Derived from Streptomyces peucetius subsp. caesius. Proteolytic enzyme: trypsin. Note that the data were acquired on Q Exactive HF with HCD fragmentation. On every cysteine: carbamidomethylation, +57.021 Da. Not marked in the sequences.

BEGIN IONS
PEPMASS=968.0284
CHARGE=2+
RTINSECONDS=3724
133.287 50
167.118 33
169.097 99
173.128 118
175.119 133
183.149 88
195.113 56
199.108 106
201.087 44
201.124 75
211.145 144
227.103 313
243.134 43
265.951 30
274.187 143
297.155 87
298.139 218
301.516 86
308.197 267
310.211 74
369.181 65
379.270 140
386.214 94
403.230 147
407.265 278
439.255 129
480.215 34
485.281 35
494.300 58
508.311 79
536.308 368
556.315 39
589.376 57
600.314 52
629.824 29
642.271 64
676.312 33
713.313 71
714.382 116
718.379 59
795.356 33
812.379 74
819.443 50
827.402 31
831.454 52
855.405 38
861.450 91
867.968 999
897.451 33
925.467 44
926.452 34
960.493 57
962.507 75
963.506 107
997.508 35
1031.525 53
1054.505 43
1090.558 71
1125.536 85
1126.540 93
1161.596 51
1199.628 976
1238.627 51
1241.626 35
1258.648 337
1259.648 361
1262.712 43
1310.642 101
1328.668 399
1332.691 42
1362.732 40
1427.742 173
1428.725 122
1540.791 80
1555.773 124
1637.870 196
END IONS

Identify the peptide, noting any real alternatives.
  SLPPLVEPAAELTVDEVR	99%

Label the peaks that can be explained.
int PP-CO (167.118) | int PA (169.097) | a2 (173.128) | y1 (175.119) | int LP-CO (183.149) | int PP (195.113) | int EP-CO (199.108) | int AE (201.087) | b2 (201.124) | int LP (211.145) | int EP (227.103) | int EL (243.134) | y2 (274.187) | int EPA (298.139) | int LPP (308.197) | int PLV (310.211) | y3 (403.230) | int PPLV (407.265) | int PLVE (439.255) | b5 (508.311) | int PPLVE (536.308) | b6-H2O (589.376) | y11²⁺ (600.314) | y13²⁺ (714.382) | y6 (718.379) | y15²⁺ (819.443) | y7 (831.454) | y16²⁺ (867.968) | y8 (960.493) | y9 (1031.525) | y11 (1199.628) | y12-H2O (1310.642) | y12 (1328.668) | y13 (1427.742) | y15 (1637.870)

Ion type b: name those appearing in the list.
b2 and b5.

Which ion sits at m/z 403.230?
That's y3 at m/z 403.230, in other words the last 3 residues (EVR), charge 1+.

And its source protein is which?
Adenylyltransferase/sulfurtransferase MoeZ (moeZ, A0ABY6IB72), residues 2 to 19.

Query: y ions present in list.
y1, y2, y3, y6, y7, y8, y9, y11, y12, y13, y15 and y16.